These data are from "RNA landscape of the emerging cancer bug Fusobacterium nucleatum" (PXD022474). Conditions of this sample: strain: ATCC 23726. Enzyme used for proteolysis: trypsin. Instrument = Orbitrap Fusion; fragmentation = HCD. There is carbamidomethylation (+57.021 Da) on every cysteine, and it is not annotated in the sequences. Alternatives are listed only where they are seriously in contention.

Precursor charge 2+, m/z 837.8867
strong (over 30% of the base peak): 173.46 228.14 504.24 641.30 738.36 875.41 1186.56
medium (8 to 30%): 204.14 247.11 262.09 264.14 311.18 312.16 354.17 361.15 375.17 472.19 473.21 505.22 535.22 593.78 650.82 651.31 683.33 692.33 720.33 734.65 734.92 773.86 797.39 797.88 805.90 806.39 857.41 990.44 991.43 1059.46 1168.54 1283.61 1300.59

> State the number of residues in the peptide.
Residue count: 17.

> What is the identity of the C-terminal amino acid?
K = lysine.

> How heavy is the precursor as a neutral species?
Evaluating 2 × (m/z − 1.00728) gives 1673.759 Da.

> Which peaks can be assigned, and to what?
1186.56 y12 | 738.36 y8 | 228.14 b3 | 504.24 y6 | 641.30 y7 | 875.41 y9 | 593.78 y12 2+ | 990.44 y10 | 262.09 int. M(+15.99)N | 857.41 y9-H2O | 375.17 b4 | 204.14 y2 | 683.33 int. PVDHPH | 651.31 y13 2+ 13C | 311.18 b4-CH4SO | 472.19 b5-NH3 | 1300.59 y13 | 720.33 y8-H2O | 773.86 y15 2+ | 247.11 int. VM(+15.99) | 1168.54 y12-H2O | 361.15 int. VM(+15.99)N | 650.82 y13 2+

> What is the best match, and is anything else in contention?
GAVM(+15.99)NPVDHPHGGGEGK
Estimated probability: 99%

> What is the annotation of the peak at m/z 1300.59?
m/z 1300.59 is y13: the last 13 residues (NPVDHPHGGGEGK), charge 1+.

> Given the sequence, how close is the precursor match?
Calc. m/z 837.8863, error +0.5 ppm.

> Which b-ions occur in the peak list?
b3 and b4.